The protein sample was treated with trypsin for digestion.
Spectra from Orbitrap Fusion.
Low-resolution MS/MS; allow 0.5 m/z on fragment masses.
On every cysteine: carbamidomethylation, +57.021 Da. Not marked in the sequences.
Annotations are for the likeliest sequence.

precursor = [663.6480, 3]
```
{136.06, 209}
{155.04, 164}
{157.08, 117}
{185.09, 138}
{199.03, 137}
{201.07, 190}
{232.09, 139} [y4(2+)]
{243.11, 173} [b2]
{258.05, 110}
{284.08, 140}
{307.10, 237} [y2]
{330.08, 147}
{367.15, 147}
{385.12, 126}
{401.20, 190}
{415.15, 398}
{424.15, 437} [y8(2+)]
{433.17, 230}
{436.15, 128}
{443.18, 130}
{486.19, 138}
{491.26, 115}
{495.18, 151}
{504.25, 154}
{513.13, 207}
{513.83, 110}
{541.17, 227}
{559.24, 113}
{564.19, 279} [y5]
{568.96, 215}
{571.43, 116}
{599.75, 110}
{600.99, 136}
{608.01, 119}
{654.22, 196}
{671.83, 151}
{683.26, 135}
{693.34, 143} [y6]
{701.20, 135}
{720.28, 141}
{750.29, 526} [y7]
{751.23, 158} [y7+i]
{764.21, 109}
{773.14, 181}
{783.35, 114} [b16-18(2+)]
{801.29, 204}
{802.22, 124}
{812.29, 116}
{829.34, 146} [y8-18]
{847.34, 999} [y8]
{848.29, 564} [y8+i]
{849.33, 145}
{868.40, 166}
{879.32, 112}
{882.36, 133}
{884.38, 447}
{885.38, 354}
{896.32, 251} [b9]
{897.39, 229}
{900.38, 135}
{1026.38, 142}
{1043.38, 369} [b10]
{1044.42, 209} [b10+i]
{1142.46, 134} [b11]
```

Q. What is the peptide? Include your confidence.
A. NQPGHGTGFFVPGETGVCK
Confidence: firm, 99%